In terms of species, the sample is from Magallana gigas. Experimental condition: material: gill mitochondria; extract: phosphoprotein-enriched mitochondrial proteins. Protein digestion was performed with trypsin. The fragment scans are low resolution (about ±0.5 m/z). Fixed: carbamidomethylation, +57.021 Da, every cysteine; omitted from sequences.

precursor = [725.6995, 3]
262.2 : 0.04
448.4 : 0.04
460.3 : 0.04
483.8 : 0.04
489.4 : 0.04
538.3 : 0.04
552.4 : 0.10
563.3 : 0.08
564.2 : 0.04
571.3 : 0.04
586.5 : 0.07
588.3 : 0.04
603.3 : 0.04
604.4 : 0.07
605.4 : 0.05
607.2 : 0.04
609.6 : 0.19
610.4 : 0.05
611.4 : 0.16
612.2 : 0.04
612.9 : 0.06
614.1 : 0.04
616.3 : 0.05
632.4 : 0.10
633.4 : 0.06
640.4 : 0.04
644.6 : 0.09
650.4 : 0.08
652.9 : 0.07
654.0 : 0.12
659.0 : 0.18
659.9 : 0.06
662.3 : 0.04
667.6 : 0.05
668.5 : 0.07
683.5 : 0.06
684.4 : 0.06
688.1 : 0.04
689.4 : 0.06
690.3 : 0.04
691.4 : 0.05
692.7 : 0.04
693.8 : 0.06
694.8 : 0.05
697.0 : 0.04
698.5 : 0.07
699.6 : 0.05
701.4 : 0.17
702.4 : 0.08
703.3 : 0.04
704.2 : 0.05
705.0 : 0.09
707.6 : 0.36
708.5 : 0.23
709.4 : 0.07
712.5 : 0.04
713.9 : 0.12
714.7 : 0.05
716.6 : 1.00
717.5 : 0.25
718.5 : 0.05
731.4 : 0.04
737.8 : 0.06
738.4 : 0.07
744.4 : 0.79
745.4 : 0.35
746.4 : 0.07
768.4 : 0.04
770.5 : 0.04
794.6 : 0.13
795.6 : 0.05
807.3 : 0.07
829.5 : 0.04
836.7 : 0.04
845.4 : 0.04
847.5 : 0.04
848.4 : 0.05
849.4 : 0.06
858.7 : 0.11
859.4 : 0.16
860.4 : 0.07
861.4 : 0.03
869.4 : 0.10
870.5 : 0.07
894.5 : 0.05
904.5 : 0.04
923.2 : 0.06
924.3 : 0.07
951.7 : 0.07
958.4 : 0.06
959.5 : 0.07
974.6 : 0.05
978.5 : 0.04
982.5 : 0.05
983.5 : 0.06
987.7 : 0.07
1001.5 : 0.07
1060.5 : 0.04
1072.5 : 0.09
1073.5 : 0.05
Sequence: SNEEKLPAPHNVDPPVFER
Estimated confidence: 99%
Modified residues: none; Theoretical neutral mass: 2174.0756 Da; Precursor error: +0.5 ppm; Matched intensity: 49%; Bond coverage: 9 of 18; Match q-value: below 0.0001; Protein: non-specific serine/threonine protein kinase (A0A8W8LQI9); Protein positions: 195-213; Protein's organism: Magallana gigas; Residues whose order the peaks leave open: S1-E4, P9-H10, P14-R19
Ions assigned: 460.3 (b4), 552.4 (b10^2), 571.3 (b5-NH3), 588.3 (b5), 609.6 (b11^2), 654.0 (y11^2), 659.0 (b12^2 or y17^3), 689.4 (y12^2), 701.4 (b6), 702.4 (b6 M+1), 707.6 (b13-H2O^2), 716.6 (b13^2), 744.4 (y6), 745.4 (y6 M+1), 794.6 (y14^2), 858.7 (y15^2), 859.4 (y7), 860.4 (y7 M+1), 869.4 (b8), 870.5 (b8 M+1), 958.4 (y8), 1072.5 (y9), 1073.5 (y9 M+1)